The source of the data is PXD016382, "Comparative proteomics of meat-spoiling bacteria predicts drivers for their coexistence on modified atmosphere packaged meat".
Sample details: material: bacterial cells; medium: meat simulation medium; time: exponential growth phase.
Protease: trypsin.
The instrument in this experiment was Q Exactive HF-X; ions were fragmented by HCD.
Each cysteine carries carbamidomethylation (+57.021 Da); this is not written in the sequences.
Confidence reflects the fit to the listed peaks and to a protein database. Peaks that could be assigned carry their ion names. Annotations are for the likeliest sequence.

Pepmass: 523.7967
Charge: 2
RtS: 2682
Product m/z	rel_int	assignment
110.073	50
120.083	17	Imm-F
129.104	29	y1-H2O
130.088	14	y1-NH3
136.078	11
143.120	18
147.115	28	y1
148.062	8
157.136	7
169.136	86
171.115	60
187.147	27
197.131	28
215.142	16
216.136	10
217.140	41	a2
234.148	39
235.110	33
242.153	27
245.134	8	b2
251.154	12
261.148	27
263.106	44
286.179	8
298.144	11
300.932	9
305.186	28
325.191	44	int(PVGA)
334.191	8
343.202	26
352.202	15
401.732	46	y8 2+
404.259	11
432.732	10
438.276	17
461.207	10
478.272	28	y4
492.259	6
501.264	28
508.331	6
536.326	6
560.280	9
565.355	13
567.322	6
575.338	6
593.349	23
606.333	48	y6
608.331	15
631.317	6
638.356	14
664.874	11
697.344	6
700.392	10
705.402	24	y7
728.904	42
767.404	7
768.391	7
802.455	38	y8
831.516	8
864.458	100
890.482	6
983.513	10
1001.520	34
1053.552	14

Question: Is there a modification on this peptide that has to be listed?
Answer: No, none.

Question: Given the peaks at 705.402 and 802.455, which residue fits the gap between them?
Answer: A difference of 97.053 is observed; it matches proline (P), residue mass 97.053.

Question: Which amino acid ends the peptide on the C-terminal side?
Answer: Lysine (K)

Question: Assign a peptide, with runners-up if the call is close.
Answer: IMPVGAPSFK
Confidence: secure